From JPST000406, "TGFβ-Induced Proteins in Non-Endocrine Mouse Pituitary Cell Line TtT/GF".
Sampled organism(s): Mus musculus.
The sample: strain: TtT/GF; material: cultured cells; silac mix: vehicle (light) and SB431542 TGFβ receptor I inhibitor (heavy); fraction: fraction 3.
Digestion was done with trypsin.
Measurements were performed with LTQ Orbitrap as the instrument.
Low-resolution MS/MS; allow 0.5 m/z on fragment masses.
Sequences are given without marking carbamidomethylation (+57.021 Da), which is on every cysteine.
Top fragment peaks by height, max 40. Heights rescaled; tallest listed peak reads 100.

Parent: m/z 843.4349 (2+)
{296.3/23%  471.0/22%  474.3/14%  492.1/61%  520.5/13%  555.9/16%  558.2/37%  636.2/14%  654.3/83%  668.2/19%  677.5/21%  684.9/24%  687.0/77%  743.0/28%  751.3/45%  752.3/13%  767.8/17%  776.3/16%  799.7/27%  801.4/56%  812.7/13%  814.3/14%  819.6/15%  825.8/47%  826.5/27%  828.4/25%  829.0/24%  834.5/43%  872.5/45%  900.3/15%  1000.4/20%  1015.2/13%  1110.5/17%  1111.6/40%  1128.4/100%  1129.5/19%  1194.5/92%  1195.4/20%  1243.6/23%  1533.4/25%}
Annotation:
492.1 → y4
654.3 → y5 +R(+6)
801.4 → y6 +F
872.5 → y7 +A
1000.4 → y8 +Q
1128.4 → y9 +Q
1243.6 → y10 +D
687.0 → y11^2 +E
751.3 → y12^2 +E
799.7 → y13^2 +P
558.2 → b5
814.3 → b7 +QQ
1194.5 → b10 +AFR(+6)
1533.4 → b13 +PLE
474.3 → y4-H2O
636.2 → y5-H2O
1110.5 → y9-H2O
555.9 → y9-H2O^2
668.2 → b6-H2O
1015.2 → b9-NH3
834.5 → p-H2O^2
1129.5 → y9 M+1
1195.4 → b10 M+1
Interpretation: SPEEDQQAFR(+6)PLEK(+6) [confident, 99%]
Elemental formula: C60[13C]12H112N20O26; Theoretical neutral mass: 1684.8459 Da; Precursor mass error: +5.5 ppm; Matched intensity: 70%; Bond coverage: 11 of 13; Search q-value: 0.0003; Protein match: Nestin (Nes, Q6P5H2); Species: Mus musculus; Neutral mass: 1684.855 Da